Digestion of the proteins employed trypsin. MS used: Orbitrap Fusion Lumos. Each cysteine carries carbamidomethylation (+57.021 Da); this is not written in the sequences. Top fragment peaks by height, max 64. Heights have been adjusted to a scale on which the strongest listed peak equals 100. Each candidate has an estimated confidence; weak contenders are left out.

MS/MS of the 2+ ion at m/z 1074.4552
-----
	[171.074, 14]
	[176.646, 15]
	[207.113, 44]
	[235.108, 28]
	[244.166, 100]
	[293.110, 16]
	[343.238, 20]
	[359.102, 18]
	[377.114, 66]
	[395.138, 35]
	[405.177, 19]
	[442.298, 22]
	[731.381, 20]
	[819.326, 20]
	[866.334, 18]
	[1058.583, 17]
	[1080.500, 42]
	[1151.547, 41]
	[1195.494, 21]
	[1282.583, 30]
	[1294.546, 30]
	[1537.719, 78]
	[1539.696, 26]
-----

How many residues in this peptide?
Number of residues: 19.

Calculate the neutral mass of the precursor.
2146.896 Da, i.e. (m/z − 1.00728) × 2.

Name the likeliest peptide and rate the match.
SFCTDPASMASFDCEVVPK
Confidence: near certain

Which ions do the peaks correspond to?
244.166 [y2]; 1537.719 [y14]; 377.114 [CTD internal]; 207.113 [a2]; 1080.500 [y9]; 1151.547 [y10]; 395.138 [b3]; 1282.583 [y11]; 235.108 [b2]; 442.298 [y4]; 731.381 [y6]; 343.238 [y3]; 866.334 [b8]; 359.102 [CTD-H2O internal]